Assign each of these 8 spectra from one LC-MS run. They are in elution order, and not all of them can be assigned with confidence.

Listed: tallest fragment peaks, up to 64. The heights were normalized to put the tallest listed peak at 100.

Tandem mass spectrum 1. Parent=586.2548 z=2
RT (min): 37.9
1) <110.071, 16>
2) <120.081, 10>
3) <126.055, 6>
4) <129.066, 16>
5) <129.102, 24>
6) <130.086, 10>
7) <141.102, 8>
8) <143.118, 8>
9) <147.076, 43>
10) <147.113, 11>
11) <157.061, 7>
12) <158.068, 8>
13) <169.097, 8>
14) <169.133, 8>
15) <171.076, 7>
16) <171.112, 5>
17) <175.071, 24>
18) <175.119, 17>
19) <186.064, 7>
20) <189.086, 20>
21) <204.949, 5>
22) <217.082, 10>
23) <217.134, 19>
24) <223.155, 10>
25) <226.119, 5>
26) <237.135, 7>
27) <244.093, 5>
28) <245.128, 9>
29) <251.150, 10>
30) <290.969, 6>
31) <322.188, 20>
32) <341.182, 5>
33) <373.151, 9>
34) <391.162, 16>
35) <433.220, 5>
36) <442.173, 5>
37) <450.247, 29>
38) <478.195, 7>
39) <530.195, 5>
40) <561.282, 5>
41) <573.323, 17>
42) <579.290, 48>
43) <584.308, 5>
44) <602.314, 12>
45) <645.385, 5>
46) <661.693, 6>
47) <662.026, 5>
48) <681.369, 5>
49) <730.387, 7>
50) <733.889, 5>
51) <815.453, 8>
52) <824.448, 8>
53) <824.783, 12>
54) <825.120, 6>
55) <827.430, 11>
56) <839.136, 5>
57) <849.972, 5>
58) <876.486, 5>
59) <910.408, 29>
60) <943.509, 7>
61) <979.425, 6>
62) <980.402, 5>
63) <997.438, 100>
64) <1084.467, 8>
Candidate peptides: {"SSSDS[Dehydrated]FEQFR": 0.45, "SSSD[Dehydrated]SFEQFR": 0.35, "SSSDSFE[Dehydrated]QFR": 0.05}
The site of the modification is ambiguous.
Protein: Bromodomain-containing protein 4 (BRD4, O60885); Location: 1219-1228; Measured neutral mass: 1170.495 Da
Peak labels for the first candidate:
y(1) 175.119
y(2) 322.188
y(3) 450.247
y(4) 579.290
y(7) 910.408
y(8) 997.438
y(9) 1084.467
b(2) 175.071
y(3)-NH3 433.220
y(4)-H2O 561.282
y(8)-H2O 979.425
y(8)-NH3 980.402
b(2)-H2O 157.061
b(3)-H2O 244.093
a(2) 147.076
Imm-F 120.081

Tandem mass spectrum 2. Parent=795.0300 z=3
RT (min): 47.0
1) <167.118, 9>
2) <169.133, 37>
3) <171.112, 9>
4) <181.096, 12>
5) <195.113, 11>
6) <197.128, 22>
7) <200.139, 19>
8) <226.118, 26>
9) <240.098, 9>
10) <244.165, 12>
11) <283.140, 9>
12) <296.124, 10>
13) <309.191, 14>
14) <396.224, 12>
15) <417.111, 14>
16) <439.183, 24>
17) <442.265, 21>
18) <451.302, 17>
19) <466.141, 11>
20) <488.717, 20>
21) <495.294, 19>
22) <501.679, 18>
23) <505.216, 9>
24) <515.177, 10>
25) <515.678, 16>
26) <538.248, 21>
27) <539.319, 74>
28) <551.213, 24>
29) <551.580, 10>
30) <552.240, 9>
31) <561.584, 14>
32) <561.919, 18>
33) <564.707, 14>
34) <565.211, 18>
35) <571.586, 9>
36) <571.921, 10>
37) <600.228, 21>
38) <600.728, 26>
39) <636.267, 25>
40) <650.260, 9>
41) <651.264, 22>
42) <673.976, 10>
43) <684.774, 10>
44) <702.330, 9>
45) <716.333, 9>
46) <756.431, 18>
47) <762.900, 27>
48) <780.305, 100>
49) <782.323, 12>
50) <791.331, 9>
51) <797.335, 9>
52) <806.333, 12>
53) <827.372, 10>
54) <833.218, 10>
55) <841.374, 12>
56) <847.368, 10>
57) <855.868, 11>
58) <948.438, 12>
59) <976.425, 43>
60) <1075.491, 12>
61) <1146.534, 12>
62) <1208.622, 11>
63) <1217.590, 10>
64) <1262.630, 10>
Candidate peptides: no peptide assigned
Measured neutral mass: 2382.068 Da

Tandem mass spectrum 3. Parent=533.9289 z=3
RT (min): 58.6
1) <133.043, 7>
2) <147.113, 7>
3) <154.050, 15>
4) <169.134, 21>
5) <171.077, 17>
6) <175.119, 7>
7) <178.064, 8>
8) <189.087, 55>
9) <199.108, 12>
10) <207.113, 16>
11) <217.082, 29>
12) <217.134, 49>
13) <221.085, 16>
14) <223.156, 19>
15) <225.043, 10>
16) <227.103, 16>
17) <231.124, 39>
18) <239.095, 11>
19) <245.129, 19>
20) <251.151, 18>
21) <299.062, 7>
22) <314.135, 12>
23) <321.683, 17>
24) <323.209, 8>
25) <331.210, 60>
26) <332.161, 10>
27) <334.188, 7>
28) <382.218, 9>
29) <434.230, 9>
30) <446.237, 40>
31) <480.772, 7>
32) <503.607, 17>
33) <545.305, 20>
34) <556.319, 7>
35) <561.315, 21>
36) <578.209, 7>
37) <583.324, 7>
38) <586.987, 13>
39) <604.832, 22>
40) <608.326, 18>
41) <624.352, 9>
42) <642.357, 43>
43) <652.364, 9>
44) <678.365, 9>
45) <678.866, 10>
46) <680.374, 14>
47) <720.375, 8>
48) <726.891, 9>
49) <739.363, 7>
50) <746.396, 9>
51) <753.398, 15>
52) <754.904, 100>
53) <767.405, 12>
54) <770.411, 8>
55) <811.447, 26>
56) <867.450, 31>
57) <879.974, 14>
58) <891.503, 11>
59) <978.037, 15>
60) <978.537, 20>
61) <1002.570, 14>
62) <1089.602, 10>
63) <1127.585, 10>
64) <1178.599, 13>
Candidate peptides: {"C[Carbamidomethyl]C[Carbamidomethyl]SGILK[Formyl]EMFAKK": 0.25, "C[Carbamidomethyl]C[Carbamidomethyl]S[Formyl]GILKEMFAKK": 0.05}
The site of the modification is ambiguous.
Measured neutral mass: 1598.765 Da
Peak labels for the first candidate:
y(1) 147.113
y(5) 624.352
y(6) 753.398
y(12) 2+ 720.375
b(5) 578.209
a(1) 133.043

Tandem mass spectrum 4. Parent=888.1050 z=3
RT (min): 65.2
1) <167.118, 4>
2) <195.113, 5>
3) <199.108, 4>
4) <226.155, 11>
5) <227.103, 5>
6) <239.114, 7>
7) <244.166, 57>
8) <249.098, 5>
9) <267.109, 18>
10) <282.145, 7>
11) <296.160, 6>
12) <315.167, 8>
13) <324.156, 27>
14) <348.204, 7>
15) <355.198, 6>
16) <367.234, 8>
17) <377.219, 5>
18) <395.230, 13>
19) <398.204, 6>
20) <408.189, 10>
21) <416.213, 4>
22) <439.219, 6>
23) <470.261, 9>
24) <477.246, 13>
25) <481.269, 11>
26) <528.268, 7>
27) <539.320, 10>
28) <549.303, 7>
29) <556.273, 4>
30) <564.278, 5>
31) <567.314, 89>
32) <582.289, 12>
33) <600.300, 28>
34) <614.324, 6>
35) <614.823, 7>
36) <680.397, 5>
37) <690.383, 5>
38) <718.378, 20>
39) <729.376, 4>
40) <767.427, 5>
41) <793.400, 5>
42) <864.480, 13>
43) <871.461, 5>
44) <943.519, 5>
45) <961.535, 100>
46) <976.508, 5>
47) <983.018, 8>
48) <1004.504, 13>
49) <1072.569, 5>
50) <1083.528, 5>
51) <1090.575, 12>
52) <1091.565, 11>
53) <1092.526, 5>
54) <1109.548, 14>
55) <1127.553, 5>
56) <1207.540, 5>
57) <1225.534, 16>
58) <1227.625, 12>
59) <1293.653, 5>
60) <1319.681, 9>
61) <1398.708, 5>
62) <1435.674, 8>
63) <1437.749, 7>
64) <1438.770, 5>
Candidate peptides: {"KADTTT[Phospho]PTTIDPIHEPPSLPPEPK": 0.65, "KADTT[Phospho]TPTTIDPIHEPPSLPPEPK": 0.25}
The site of the modification is ambiguous.
Protein: Bromodomain-containing protein 4 (BRD4, O60885); Location: 291-314; Measured neutral mass: 2661.293 Da
Peak labels for the first candidate:
y(2) 244.166
y(4) 470.261
y(5) 567.314
y(6) 680.397
y(7) 767.427
y(8) 864.480
y(9) 961.535
y(9) 2+ 481.269
y(10) 1090.575
y(11) 1227.625
y(11) 2+ 614.324
y(18) 2+ 983.018
b(3) 315.167
b(4) 416.213
b(11) 1225.534
b(13) 1435.674
y(2)-H2O 226.155
y(3)-H2O 355.198
y(5)-H2O 549.303
y(9)-H2O 943.519
y(10)-H2O 1072.569
b(4)-H2O 398.204
b(6)-H3PO4 600.300
b(11)-H3PO4 1127.553
b(11)-H3PO4 2+ 564.278
internal-PP-CO 167.118
internal-PP 195.113
internal-PT 199.108
internal-EP 227.103
internal-HE-CO 239.114
internal-HE-H2O 249.098
internal-HE 267.109
internal-PPS 282.145
internal-EPP 324.156
internal-PIH 348.204
internal-PPSL 395.230
internal-PIHE 477.246
internal-PTTID 528.268
y(11) 2+ 13C 614.823

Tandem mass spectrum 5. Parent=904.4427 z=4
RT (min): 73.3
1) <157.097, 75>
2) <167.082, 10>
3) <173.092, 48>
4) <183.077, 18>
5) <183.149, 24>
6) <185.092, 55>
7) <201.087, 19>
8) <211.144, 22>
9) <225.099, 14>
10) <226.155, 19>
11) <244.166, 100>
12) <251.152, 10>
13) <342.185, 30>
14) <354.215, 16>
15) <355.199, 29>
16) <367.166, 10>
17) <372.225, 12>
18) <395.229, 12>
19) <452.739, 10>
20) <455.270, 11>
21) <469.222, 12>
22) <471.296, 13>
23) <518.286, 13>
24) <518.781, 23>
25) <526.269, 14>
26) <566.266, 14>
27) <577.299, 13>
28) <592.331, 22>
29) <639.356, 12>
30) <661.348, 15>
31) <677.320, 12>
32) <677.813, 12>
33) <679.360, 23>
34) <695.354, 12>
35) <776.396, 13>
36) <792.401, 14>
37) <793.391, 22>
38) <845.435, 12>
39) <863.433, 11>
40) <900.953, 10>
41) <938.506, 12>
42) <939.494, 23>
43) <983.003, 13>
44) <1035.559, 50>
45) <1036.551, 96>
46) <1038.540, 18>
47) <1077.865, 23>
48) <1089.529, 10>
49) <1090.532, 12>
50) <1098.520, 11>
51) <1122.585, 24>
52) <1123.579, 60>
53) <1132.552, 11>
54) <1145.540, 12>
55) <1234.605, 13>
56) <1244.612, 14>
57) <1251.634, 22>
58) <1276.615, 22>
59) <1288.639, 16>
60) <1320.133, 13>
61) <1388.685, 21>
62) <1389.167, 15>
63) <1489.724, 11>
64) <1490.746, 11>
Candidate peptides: {"EAPSPLMIHSPQM[Oxidation]SQFQSLTHQSPPQQN[Deamidated]VQPK": 0.55, "EAPSPLMIHSPQM[Oxidation]SQFQSLTHQSPPQQ[Deamidated]NVQPK": 0.20, "EAPSPLMIHSPQM[Oxidation]SQFQSLTHQSPPQ[Deamidated]QNVQPK": 0.15, "EAPSPLMIHSPQM[Oxidation]SQFQSLTHQ[Deamidated]SPPQQNVQPK": 0.05}
The site of the modification is ambiguous.
Protein: Bromodomain-containing protein 4 (BRD4, O60885); Location: 1061-1092; Measured neutral mass: 3613.742 Da
Peak labels for the first candidate:
y(2) 244.166
y(3) 372.225
y(4) 471.296
y(8) 939.494
y(9) 1036.551
y(9) 2+ 518.781
y(10) 1123.579
y(11) 1251.634
y(12) 1388.685
y(13) 1489.724
y(15) 2+ 845.435
y(17) 2+ 983.003
y(19) 2+ 1090.532
y(22) 2+ 1276.615
y(23) 2+ 1320.133
b(2) 201.087
b(12) 1288.639
y(2)-H2O 226.155
y(3)-H2O 354.215
y(3)-NH3 355.199
y(11)-NH3 1234.605
y(16)-NH3 2+ 900.953
y(22)-CH4SO 2+ 1244.612
b(2)-H2O 183.077
b(4)-H2O 367.166
b(6)-H2O 577.299
a(2) 173.092
internal-PS-CO 157.097
internal-PS-H2O 167.082
internal-PL-CO 183.149
internal-PS 185.092
internal-PL 211.144
internal-HS 225.099
internal-IH 251.152
internal-PLM 342.185
internal-PSPL 395.229
internal-PLMI 455.270
internal-MIHS 469.222
internal-PSPLM 526.269
internal-PLMIH 592.331
internal-PSPLMI 639.356
internal-PLMIHS 679.360

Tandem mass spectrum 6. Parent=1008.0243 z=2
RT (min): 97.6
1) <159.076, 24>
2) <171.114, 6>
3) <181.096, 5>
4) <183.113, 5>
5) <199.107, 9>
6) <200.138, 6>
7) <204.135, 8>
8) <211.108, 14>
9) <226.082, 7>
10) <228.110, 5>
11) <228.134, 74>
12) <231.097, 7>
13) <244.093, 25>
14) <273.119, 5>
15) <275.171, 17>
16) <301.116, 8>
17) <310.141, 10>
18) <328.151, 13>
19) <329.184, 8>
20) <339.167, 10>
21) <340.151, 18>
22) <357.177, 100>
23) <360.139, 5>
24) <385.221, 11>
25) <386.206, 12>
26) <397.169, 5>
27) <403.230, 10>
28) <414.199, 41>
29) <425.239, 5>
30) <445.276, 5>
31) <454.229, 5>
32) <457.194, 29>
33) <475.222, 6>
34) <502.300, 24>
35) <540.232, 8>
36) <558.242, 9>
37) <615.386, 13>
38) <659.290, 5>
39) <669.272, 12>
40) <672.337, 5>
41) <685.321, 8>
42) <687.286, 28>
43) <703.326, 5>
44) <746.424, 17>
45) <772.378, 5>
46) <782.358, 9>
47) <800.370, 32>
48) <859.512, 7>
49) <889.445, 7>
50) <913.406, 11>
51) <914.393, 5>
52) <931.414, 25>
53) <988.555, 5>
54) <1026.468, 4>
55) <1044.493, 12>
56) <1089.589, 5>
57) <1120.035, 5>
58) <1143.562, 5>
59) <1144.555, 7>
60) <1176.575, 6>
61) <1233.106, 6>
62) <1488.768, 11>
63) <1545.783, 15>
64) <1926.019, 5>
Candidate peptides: no confident match
Measured neutral mass: 2014.034 Da

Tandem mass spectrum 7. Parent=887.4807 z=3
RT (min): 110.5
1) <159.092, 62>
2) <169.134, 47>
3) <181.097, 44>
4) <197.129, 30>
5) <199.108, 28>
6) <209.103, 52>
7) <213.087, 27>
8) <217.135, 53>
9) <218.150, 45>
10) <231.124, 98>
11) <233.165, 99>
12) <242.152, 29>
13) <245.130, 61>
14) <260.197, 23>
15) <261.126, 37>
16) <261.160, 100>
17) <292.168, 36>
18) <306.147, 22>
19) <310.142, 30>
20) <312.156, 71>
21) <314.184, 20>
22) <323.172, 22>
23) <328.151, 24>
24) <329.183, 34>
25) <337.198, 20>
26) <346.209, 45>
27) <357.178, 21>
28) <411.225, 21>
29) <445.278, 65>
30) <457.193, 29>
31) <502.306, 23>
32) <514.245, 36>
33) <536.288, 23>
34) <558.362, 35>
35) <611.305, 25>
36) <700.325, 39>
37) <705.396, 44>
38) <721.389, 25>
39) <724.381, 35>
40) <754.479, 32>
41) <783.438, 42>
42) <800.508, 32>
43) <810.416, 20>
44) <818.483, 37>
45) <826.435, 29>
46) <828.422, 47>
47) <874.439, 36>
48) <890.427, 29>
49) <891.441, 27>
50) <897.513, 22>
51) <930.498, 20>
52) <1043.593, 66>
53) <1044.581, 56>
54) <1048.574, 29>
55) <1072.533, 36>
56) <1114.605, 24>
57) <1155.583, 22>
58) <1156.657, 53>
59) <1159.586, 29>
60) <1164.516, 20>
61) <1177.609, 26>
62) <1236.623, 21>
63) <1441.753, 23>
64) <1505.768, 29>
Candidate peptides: {"LFLQK[Carbamidomethyl]INELPTEETEIM[Oxidation]IVQAK": 0.70}
Measured neutral mass: 2659.420 Da
Peak labels:
y(2) 218.150
y(3) 346.209
y(4) 445.278
y(5) 558.362
y(6) 705.396
y(7) 818.483
y(9) 1048.574
y(10) 1177.609
b(2) 261.160
b(4) 502.306
b(6) 800.508
b(8) 1043.593
y(3)-NH3 329.183
y(7)-CH4SO 754.479
y(8)-NH3 930.498
b(7)-NH3 897.513
a(2) 233.165
internal-PTE-H2O 310.142
internal-PTE 328.151
internal-INE 357.178
internal-PTEE 457.193

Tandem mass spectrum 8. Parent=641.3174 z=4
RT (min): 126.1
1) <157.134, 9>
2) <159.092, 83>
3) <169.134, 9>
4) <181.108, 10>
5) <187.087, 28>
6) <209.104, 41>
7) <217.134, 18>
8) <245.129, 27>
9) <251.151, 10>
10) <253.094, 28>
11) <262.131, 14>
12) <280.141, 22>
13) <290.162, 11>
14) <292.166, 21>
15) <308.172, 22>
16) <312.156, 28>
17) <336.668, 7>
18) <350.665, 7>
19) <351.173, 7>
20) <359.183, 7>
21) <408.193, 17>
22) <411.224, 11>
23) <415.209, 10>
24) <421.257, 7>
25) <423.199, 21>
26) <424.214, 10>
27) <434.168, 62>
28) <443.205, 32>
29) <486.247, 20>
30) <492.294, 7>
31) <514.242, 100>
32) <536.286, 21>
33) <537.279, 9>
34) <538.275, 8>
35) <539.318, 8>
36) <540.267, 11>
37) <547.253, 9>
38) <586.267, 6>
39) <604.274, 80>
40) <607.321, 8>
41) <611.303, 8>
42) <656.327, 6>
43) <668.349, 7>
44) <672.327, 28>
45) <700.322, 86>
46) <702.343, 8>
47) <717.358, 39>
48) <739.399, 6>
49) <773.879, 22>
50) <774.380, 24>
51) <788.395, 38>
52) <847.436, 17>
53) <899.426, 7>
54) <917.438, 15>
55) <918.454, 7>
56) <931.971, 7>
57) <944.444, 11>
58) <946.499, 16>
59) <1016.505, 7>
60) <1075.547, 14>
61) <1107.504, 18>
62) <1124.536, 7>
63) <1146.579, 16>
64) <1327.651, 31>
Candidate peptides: {"HAAYAWPFYKPVDVEALGLHDY": 0.99}
Explained intensity: 83%; Protein: Bromodomain-containing protein 4 (BRD4, O60885); Location: 369-390; Measured neutral mass: 2561.240 Da; Termini: one end was not made by the enzyme
Peak labels:
y(3) 434.168
y(4) 547.253
y(5) 604.274
y(6) 717.358
y(6) 2+ 359.183
y(7) 788.395
y(8) 917.438
y(9) 1016.505
y(12) 1327.651
y(16) 2+ 931.971
b(2) 209.104
b(3) 280.141
b(4) 443.205
b(5) 514.242
b(6) 700.322
b(6) 2+ 350.665
b(8) 944.444
b(9) 1107.504
b(13) 2+ 773.879
y(5)-H2O 586.267
y(8)-H2O 899.426
b(3)-H2O 262.131
a(2) 181.108
a(4) 415.209
a(5) 486.247
a(6) 672.327
internal-PF-CO 217.134
internal-PF 245.129
internal-LH 251.151
internal-HD 253.094
internal-YK 292.166
internal-GLH 308.172
internal-PVD 312.156
internal-PFY 408.193
internal-PVDV 411.224
internal-LGLH 421.257
internal-GLHD 423.199
internal-PFYK 536.286
internal-PVDVE 540.267
internal-PVDVEA 611.303
Imm-W 159.092
b(13) 2+ 13C 774.380

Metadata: The sample originates from Homo sapiens. Recorded for this sample: strain: HEK293T; material: Myc-BRD4 immunoprecipitate gel band; genotype: overexpression of Myc-BRD4. The sample was digested using trypsin. Peptides were fragmented with HCD and the spectra were recorded on Orbitrap Fusion Lumos.